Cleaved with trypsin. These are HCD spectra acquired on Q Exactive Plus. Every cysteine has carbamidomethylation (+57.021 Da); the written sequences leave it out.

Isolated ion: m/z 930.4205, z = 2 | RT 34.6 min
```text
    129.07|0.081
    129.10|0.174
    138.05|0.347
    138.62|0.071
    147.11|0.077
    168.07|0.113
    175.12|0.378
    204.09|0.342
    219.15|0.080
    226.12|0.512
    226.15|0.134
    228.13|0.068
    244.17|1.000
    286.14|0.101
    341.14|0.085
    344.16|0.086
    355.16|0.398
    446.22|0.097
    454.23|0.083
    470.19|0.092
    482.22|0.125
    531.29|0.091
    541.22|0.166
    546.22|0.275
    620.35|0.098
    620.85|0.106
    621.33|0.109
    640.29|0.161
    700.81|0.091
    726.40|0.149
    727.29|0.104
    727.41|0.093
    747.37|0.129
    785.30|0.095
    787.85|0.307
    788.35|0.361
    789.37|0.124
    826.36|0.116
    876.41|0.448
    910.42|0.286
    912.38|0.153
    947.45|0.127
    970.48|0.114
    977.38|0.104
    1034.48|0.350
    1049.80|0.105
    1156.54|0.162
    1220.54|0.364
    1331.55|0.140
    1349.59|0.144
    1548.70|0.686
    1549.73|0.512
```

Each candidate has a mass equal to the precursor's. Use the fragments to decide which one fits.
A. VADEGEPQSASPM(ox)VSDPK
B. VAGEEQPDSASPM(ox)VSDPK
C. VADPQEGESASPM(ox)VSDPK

Choose C, VADPQEGESASPM(ox)VSDPK. Tally of matched b and y ions: 10 for A, 9 for B and 13 for C.

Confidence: 99%
Fragment annotation:
mz,ion
244.17,y_2
876.41,y_8
355.16,internal PQE
1220.54,y_12
788.35,y_15^2+ iso1
1034.48,y_10
787.85,y_15^2+
129.10,y_1-H2O
541.22,internal PQEGE
1156.54,y_12-CH4SO
640.29,b_6
1349.59,y_13
226.15,y_2-H2O
947.45,y_9
789.37,y_7
826.36,b_8
970.48,y_10-CH4SO
286.14,b_3
446.22,y_4
470.19,internal DPQE
344.16,internal PM(ox)V
341.14,internal DPQ
147.11,y_1